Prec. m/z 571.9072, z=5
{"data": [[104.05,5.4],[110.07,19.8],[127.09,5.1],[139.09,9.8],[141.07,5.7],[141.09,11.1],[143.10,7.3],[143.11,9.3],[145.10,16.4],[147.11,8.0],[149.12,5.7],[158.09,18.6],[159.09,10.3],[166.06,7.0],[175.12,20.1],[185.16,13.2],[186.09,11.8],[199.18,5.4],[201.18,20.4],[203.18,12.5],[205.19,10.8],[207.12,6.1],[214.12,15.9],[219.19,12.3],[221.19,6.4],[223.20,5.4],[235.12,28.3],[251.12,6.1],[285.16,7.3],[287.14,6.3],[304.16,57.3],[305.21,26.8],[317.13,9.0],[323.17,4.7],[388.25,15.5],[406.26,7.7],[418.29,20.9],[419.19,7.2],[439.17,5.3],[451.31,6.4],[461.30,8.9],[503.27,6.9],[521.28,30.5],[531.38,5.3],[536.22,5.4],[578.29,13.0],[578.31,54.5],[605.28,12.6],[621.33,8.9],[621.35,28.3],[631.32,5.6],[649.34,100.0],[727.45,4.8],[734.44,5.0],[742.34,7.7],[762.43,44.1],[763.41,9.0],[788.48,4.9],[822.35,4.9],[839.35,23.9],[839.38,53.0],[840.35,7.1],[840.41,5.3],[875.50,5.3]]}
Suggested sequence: [iTRAQ8plex]-TDGALLVNAMFFK[iTRAQ8plex]PHWDER
Match probability: 0.99
Other candidates: none
Modifications: an iTRAQ 8-plex tag on the N-terminus and an iTRAQ 8-plex tag on K13
Elemental formula: C117[13C]14H199N33[15N]2O34S
Calculated mass: 2854.5050 Da
Precursor error: -1.9 ppm
Intensity explained: 63%
Backbone bonds with an ion: 11 of 18
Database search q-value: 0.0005
Source protein: Serpin H1 (SERPINH1, A0ABI7YBK5)
Taxon: Felis catus
Measured neutral mass: 2854.500 Da
Peak identities:
| m/z | ion |
|---|---|
| 649.34 | b4 |
| 304.16 | y2 |
| 578.31 | b3 |
| 839.38 | y6 |
| 762.43 | b5 |
| 521.28 | b2 |
| 621.35 | a4 |
| 235.12 | internal PH |
| 175.12 | y1 |
| 110.07 | imm(H) |
| 158.09 | y1-NH3 |
| 214.12 | internal VN |
| 605.28 | y4 |
| 186.09 | internal NA |
| 159.09 | imm(W) |
| 317.13 | internal NAM |
| 406.26 | b1 |
| 285.16 | internal VNA |
| 419.19 | y3 |
| 503.27 | b2-H2O |
| 287.14 | y2-NH3 |
| 207.12 | internal PH-CO |
| 104.05 | imm(M) |
| 875.50 | b6 |
| 439.17 | internal HWD |
| 840.41 | y10-NH3²⁺ |
| 734.44 | a5 |
| 822.35 | y6-NH3 |
| 727.45 | internal FFK[iTRAQ8plex] |

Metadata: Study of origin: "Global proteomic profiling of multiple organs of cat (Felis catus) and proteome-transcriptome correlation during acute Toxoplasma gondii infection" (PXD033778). Sample: Felis catus. Experimental condition: time: 7 days post-infection. The protease here was trypsin. Spectra were acquired on TripleTOF 5600.